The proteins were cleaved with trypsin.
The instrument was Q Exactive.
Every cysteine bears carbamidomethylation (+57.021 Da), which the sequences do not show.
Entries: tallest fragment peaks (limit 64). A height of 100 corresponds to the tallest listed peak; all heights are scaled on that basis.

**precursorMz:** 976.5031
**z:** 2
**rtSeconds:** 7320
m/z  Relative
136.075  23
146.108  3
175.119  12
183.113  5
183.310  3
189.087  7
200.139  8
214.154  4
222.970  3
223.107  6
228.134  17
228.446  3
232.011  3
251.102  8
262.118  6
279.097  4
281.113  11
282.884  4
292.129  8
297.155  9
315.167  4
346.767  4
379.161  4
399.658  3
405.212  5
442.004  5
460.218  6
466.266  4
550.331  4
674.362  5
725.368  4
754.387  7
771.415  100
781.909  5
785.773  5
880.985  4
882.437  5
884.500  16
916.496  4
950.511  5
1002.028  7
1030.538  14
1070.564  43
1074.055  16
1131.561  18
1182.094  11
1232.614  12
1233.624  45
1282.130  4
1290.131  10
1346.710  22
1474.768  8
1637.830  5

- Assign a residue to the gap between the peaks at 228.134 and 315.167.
  A gap of 87.033 fits serine (S), residue mass 87.032.

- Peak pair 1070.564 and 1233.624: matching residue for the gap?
  The gap is 163.060, which matches tyrosine (Y), residue mass 163.063.

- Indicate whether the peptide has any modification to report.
  None to report.

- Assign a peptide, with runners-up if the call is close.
  NLSYQLYGEIPPSALMR (high, 99%)

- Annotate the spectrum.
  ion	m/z
Y immonium	136.075
y1	175.119
a2	200.139
int(SY-CO)	223.107
b2	228.134
int(SY)	251.102
int(YQ)	292.129
b3-H2O	297.155
b3	315.167
int(SYQ)	379.161
int(YQL)	405.212
b4-H2O	460.218
int(PPSAL)	466.266
y6	674.362
y7-NH3	754.387
y7	771.415
b7	882.437
y8	884.500
y10	1070.564
y11	1233.624
y12	1346.710
y13	1474.768
y14	1637.830

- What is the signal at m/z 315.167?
  At m/z 315.167 the ion is b3, which denotes the first 3 residues (NLS), charge 1+.

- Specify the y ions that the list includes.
  y1, y6, y7, y8, y10, y11, y12, y13 and y14.

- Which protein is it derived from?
  Plakophilin 3a (PKP3, A0A671U3G5), residues 585 to 601.